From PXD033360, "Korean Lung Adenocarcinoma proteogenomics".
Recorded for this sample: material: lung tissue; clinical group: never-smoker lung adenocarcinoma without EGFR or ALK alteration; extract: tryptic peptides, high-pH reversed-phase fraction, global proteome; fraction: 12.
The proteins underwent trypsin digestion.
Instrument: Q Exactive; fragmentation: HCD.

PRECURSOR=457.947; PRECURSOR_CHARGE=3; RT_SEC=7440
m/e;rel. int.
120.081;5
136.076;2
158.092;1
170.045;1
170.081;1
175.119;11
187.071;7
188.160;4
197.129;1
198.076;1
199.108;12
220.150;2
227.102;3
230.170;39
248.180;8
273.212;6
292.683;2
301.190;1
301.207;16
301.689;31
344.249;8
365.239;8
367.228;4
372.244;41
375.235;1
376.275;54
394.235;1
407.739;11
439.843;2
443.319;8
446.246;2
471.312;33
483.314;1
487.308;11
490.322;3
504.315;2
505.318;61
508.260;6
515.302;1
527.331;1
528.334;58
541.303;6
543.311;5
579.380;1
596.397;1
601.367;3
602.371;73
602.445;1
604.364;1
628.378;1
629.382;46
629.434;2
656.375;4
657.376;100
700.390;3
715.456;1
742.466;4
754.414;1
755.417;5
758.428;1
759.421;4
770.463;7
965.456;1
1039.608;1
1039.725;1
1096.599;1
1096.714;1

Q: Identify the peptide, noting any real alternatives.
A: {"[TMT6plex]-AAVGELPEK[TMT6plex]": "99%"}

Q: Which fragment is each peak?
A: 187.07 -> int. GE, 199.11 -> int. PE-28, 227.10 -> int. PE, 230.17 -> intact tag, 273.21 -> a_1, 292.68 -> y_3-18^2, 301.21 -> b_1, 301.69 -> y_3^2, 344.25 -> a_2, 372.24 -> b_2, 376.28 -> y_1, 443.32 -> a_3, 471.31 -> b_3, 487.31 -> y_2-18, 505.32 -> y_2, 528.33 -> b_4, 602.37 -> y_3, 629.38 -> a_5, 657.38 -> b_5, 715.46 -> y_4, 742.47 -> a_6, 770.46 -> b_6

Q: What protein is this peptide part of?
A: C-type lectin domain family 4 member M (CLEC4M, Q9H2X3), residues 121 to 129; the same sequence is also encoded elsewhere (other genes: 1).

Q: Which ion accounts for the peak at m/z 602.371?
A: The peak at m/z 602.371 is the ion y_3, which here means the last 3 residues (PEK), charge 1+.

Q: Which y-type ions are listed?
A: y1, y2, y3 and y4.